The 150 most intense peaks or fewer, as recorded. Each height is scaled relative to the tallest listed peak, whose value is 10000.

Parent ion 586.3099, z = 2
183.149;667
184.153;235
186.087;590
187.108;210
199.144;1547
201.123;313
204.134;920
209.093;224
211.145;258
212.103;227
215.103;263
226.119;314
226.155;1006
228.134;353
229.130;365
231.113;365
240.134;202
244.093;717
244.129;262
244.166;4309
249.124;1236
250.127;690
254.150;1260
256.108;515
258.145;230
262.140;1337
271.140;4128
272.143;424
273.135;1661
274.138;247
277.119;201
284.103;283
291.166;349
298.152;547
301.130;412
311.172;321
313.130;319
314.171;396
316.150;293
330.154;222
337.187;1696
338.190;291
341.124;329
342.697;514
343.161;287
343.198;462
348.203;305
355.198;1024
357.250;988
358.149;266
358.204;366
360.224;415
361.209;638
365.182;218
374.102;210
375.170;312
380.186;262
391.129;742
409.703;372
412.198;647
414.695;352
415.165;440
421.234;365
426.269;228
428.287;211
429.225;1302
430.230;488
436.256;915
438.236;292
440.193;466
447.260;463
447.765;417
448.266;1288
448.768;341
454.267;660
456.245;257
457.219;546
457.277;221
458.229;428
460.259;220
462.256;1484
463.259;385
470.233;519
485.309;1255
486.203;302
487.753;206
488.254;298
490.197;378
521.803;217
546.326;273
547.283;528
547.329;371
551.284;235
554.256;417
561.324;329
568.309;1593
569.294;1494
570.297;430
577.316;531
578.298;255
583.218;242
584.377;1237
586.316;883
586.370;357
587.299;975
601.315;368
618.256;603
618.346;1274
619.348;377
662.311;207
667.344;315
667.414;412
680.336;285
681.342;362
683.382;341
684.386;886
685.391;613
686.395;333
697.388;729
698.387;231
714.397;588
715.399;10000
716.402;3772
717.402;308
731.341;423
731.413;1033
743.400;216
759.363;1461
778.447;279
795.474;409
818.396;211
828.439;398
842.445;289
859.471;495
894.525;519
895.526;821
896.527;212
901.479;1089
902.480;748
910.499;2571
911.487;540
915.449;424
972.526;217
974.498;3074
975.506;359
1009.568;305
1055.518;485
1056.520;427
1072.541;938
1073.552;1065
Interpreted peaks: [(262.140, "y(2)+ +DK"), (361.209, "y(3)+ +V"), (462.256, "y(4)+ +T"), (561.324, "y(5)+ +V"), (618.346, "y(6)+ +G"), (715.399, "y(7)+ +P"), (358.204, "y(7)++"), (901.479, "y(8)+ +W"), (1072.541, "y(10)+ +GN"), (271.140, "b(3)+ +VGN"), (457.219, "b(4)+ +W"), (244.129, "y(2)-H2O+"), (343.198, "y(3)-H2O+"), (601.315, "y(6)-NH3+"), (697.388, "y(7)-H2O+"), (1055.518, "y(10)-NH3+"), (440.193, "b(4)-NH3+"), (429.225, "a(4)+"), (240.134, "internal-GVT-H2O"), (254.150, "internal-PGV"), (258.145, "internal-GVT"), (316.150, "internal-TVD"), (355.198, "internal-PGVT"), (358.149, "internal-GNW"), (454.267, "internal-PGVTV"), (569.294, "internal-PGVTVD"), (272.143, "b(3)+ M+1"), (430.230, "a(4)+ M+1"), (463.259, "y(4)+ M+1"), (570.297, "internal-PGVTVD M+1"), (619.348, "y(6)+ M+1"), (698.387, "y(7)-H2O+ M+1"), (716.402, "y(7)+ M+1"), (717.402, "y(7)+ M+2"), (902.480, "y(8)+ M+1"), (1056.520, "y(10)-NH3+ M+1"), (1073.552, "y(10)+ M+1")]
Candidate: VGNWPGVTVDK [99%]
Modified residues: none
Theoretical neutral mass: 1170.6033 Da
Explained intensity: 38%
Backbone bonds with an ion: 8 of 10
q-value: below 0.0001
Precursor neutral mass: 1170.605 Da
Another precursor seems to contribute: VVDQM[Oxidation]VGALPK, charge 2, m/z 586.82; its peaks: b(2)+ 199.144, y(2)+ 244.166, b(3)+ 314.171, y(3)+ 357.250, y(4)+ 428.287, y(5)+ 485.309, y(6)+ 584.377, y(7)+ 731.413, y(8)+ 859.471, y(9)+ 974.498

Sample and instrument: organism=Chlorobaculum tepidum TLS. Sample details: material: whole cell lysate; time: 40 hours post incubation. Digestion protease: trypsin. Spectra were acquired by HCD fragmentation.